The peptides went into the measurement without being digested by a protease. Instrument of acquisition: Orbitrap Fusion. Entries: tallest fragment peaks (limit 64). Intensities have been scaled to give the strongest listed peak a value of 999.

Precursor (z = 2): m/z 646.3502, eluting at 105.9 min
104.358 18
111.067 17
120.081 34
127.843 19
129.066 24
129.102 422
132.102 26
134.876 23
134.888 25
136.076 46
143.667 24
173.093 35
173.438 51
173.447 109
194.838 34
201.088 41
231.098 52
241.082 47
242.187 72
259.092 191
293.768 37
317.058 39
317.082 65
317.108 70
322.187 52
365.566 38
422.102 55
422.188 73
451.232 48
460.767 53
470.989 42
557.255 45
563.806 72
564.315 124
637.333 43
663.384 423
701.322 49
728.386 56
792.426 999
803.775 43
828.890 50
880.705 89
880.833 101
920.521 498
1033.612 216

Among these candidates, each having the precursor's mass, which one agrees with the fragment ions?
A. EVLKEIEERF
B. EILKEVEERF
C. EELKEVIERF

C fits best. Match counts for b and y ions: 3 for A, 3 for B and 11 for C.

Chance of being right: 99%
Assigned peaks: 120.081 -> imm F, 231.098 -> a2, 241.082 -> b2-H2O, 242.187 -> int. LK, 259.092 -> b2, 322.187 -> y2, 451.232 -> y3, 460.767 -> y7²⁺, 563.806 -> b9²⁺, 564.315 -> y4, 663.384 -> y5, 728.386 -> b6, 792.426 -> y6, 920.521 -> y7, 1033.612 -> y8